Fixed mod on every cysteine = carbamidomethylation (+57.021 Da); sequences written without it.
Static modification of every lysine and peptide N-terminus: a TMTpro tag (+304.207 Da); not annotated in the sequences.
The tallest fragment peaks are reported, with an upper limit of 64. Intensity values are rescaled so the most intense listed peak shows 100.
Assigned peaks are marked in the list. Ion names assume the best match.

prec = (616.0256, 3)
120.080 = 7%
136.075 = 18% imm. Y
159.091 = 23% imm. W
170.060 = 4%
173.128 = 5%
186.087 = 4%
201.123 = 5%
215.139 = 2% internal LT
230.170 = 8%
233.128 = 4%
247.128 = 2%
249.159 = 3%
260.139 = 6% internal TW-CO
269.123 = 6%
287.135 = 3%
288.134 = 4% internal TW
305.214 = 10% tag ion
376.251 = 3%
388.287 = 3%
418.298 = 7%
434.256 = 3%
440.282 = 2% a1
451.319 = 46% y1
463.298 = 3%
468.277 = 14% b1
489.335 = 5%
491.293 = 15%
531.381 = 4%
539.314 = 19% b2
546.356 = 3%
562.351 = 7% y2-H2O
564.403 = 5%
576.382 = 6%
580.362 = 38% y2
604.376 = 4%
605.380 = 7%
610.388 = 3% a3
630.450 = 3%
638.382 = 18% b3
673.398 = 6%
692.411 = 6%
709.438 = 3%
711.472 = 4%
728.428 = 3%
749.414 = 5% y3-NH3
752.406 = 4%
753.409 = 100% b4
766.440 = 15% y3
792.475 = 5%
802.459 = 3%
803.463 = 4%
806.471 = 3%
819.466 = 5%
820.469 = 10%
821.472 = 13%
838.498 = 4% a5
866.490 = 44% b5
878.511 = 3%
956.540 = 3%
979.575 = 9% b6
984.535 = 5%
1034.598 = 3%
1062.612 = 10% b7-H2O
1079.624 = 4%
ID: YAVDILTWEK (secure, 99%)
Elemental formula: C75[13C]14H138N14[15N]4O23
Calculated mass: 1845.0533 Da
Intensity explained: 66%
Bond coverage: 9 of 9
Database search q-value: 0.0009
Protein's organism: Mus musculus

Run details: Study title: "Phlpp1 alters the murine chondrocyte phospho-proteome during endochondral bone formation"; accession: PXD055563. Organism(s): Mus musculus. Conditions of this sample: material: chondrocytes; extract: total protein (unenriched); fraction: 12. Proteolysis: trypsin. Instrument used: Orbitrap Fusion Lumos.